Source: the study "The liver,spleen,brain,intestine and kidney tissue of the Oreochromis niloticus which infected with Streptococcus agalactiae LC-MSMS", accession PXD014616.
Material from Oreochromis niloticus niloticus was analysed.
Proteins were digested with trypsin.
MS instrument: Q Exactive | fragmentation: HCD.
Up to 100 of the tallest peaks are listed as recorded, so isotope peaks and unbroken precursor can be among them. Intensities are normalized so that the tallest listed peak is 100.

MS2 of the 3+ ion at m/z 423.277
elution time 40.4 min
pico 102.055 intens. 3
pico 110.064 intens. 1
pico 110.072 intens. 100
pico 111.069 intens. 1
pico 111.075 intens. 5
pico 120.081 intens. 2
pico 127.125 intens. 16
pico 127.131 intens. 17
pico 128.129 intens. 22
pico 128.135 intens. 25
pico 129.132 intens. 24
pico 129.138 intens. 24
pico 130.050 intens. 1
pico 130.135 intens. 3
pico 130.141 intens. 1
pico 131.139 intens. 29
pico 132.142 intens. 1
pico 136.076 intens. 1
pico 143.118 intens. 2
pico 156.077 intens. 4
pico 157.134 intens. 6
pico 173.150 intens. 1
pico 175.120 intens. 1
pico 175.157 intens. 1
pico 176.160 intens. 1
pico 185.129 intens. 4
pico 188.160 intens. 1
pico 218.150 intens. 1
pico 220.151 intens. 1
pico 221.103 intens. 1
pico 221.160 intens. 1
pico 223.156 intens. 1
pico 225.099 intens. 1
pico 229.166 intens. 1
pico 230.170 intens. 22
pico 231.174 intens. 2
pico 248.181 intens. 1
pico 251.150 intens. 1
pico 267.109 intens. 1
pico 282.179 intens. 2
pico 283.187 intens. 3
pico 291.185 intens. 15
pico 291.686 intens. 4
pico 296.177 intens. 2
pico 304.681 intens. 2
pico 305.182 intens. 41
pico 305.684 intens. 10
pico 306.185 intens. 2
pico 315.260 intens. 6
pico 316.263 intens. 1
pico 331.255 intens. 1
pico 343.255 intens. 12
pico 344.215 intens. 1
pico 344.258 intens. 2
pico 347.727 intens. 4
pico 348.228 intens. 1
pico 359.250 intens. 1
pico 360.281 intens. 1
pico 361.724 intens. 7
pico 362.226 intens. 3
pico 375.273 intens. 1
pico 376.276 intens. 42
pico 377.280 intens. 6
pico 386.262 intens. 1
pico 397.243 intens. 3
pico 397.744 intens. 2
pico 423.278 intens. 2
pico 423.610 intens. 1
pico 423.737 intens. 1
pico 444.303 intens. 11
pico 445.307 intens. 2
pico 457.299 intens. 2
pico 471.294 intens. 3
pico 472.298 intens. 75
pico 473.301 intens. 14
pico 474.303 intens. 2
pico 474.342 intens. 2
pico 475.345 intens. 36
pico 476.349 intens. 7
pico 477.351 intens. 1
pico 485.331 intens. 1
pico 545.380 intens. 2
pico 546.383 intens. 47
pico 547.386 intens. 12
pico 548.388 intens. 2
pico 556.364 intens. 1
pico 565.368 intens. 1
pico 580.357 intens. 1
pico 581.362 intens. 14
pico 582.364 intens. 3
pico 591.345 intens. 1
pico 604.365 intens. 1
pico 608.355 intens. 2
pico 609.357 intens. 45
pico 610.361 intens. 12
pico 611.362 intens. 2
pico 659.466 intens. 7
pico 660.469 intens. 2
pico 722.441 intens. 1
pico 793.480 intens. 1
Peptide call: [+229.1629]-LEHLAVK[+229.1629]
Confidence: 99%
Formula: C53[13C]8H104N12[15N]2O14 | Theoretical neutral mass: 1266.8066 Da | Matched intensity: 91% | Cleavages seen: 6 of 6 | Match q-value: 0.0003 | Observed mass: 1266.809 Da | Stretches of unproven order: none
Peak assignments:
110.072 immonium H
472.298 b2
546.383 y3
609.357 b3
376.276 y1
305.182 b3++
475.345 y2
131.139 tag reporter
128.135 tag reporter
129.132 tag reporter
129.138 tag reporter
128.129 tag reporter
230.170 whole tag
127.131 tag reporter
127.125 tag reporter
581.362 a3
473.301 b2 iso1
343.255 b1
547.386 y3 iso1
610.361 b3 iso1
444.303 a2
305.684 b3++ iso1
361.724 b4++
476.349 y2 iso1
659.466 y4
315.260 a1
157.134 internal LA-CO
377.280 y1 iso1
111.075 immonium H iso1
185.129 internal LA
582.364 a3 iso1
362.226 b4++ iso1
130.135 tag reporter
102.055 immonium E
397.243 b5++
660.469 y4 iso1
445.307 a2 iso1
296.177 b3-H2O++
611.362 b3 iso2
474.303 b2 iso2
344.258 b1 iso1
306.185 b3++ iso2
397.744 b5++ iso1
548.388 y3 iso2
423.278 precursor+++
231.174 whole tag iso1
267.109 internal EH
223.156 internal HL-CO
132.142 tag reporter iso1
793.480 b5
359.250 y1-NH3
423.610 precursor+++ iso1
251.150 internal HL
591.345 b3-H2O
130.141 tag reporter
722.441 b4
477.351 y2 iso2
316.263 a1 iso1